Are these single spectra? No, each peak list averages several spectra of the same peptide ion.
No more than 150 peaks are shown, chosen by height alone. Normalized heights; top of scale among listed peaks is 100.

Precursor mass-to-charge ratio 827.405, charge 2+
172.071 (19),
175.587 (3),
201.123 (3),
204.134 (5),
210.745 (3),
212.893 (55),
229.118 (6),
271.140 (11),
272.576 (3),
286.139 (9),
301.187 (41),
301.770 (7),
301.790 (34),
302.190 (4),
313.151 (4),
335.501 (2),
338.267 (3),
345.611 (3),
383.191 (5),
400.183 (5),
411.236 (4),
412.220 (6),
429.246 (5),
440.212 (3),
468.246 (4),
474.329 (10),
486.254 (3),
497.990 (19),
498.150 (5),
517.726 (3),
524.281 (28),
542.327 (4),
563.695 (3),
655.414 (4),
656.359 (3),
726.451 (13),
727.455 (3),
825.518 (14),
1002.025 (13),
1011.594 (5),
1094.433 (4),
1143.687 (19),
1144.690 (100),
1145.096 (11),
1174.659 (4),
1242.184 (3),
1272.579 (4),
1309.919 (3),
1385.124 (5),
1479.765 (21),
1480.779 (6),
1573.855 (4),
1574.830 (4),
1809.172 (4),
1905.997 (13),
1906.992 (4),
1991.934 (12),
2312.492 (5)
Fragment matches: 172.07 b2 | 204.13 y2 | 271.14 b3 | 301.19 y3 | 302.19 y3 13C | 400.18 b4 | 411.24 y4-H2O | 412.22 y4-NH3 | 429.25 y4 | 542.33 y5 | 655.41 y6 | 726.45 y7 | 727.46 y7 13C | 825.52 y8 | 1011.59 y9
Peptide: GNVEY[Phospho]WVALIQPGK
Confidence: confident
Alternative assignments: none
Calculated mass: 1652.7964 Da
Share of listed intensity explained: 24%
Bond coverage: 11 of 13
Organism: Escherichia coli

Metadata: The sample originates from Escherichia coli. MS/MS fragmentation: HCD.